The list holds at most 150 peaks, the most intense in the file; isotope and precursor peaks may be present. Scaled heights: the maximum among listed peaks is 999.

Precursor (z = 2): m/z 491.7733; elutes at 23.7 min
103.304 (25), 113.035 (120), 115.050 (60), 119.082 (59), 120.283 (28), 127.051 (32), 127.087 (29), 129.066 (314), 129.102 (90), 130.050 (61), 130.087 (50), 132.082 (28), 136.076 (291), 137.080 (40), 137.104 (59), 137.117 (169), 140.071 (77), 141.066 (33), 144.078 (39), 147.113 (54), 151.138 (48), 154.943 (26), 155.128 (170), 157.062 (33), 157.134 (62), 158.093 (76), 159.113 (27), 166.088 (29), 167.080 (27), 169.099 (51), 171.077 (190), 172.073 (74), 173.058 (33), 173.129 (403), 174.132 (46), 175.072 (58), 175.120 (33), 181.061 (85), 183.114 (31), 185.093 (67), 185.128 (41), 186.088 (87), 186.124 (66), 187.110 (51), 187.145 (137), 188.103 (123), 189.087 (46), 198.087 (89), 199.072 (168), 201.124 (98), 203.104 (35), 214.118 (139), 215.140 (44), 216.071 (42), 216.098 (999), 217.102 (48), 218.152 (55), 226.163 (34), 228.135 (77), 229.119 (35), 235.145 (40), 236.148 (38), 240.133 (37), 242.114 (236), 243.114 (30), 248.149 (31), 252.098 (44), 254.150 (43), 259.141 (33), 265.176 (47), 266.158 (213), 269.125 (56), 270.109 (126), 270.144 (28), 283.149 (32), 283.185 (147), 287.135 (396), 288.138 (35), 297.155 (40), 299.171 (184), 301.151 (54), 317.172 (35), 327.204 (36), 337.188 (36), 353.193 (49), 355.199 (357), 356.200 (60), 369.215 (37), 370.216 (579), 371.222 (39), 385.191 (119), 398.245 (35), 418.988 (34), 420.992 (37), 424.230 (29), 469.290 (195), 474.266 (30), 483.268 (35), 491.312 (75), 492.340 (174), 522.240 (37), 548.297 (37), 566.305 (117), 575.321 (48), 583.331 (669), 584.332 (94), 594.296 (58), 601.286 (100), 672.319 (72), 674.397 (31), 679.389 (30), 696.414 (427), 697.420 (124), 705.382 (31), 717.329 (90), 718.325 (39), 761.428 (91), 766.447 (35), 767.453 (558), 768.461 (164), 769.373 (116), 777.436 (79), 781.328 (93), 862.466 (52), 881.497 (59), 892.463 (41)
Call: TNALNVSQK[Label:13C(6)15N(2)] [secure]
Modified residues: a heavy SILAC label on K9 | Elemental formula: C34[13C]6H71N11[15N]2O15 | Precursor mass error: -1.4 ppm | Intensity explained: 54% | Cleavages seen: 8 of 8 | Source protein: BRISC and BRCA1-A complex member 1 (BABAM1, Q9NWV8) | Position in protein: 118-126 | Organism: Homo sapiens | Residues the ladder does not order: none
Labelled peaks: 137.117 [y1-H2O], 155.128 [y1], 157.134 [AL-CO internal], 158.093 [NA-CO internal], 159.113 [VS-CO internal], 169.099 [VS-H2O internal], 185.128 [AL internal], 186.088 [NA internal], 186.124 [NV-CO internal], 187.110 [VS internal], 188.103 [a2], 198.087 [b2-H2O], 199.072 [b2-NH3], 214.118 [NV internal], 216.098 [b2], 217.102 [b2 isotope], 228.135 [LN internal], 235.145 [y4++], 259.141 [a3], 265.176 [y2-H2O], 266.158 [y2-NH3], 269.125 [b3-H2O], 270.109 [b3-NH3], 283.185 [y2], 287.135 [b3], 288.138 [b3 isotope], 299.171 [NAL internal], 301.151 [NVS internal], 327.204 [LNV internal], 353.193 [y3-NH3], 370.216 [y3], 371.222 [y3 isotope], 469.290 [y4], 483.268 [parent-NH3++], 566.305 [y5-NH3], 583.331 [y5], 584.332 [y5 isotope], 679.389 [y6-NH3], 696.414 [y6], 697.420 [y6 isotope], 767.453 [y7], 768.461 [y7 isotope], 881.497 [y8]

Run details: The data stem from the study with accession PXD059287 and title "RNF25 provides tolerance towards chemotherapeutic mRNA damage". The origin of the sample is Homo sapiens. The digest was prepared with trypsin. Fragment spectra were generated by HCD and measured on Q Exactive Plus.